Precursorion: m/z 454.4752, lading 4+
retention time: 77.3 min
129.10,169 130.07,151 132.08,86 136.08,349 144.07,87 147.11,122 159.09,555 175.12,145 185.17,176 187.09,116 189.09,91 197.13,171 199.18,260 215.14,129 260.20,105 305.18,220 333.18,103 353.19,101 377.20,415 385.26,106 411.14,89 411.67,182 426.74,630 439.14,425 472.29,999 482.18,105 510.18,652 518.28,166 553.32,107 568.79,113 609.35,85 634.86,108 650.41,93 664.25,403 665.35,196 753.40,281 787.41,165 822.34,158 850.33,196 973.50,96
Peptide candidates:
  C[Pyro-carbamidomethyl]GTHAPGWIVGSHPSLR (moderate)
Observed mass: 1813.872 Da
Annotated peaks:
m/z 159.09: imm. W
m/z 175.12: y1
m/z 305.18: y5++
m/z 377.20: y7++
m/z 411.14: a4
m/z 426.74: y8++
m/z 439.14: b4
m/z 472.29: y4
m/z 482.18: a5
m/z 510.18: b5
m/z 609.35: y5
m/z 664.25: b7
m/z 753.40: y7
m/z 822.34: a8
m/z 850.33: b8

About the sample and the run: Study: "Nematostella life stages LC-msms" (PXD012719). Sample: Nematostella vectensis. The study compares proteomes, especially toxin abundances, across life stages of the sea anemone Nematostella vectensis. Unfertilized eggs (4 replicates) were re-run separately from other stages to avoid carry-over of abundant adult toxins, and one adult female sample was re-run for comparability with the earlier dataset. Protein cleavage by trypsin. Fragmentation by HCD; spectra measured on Q Exactive.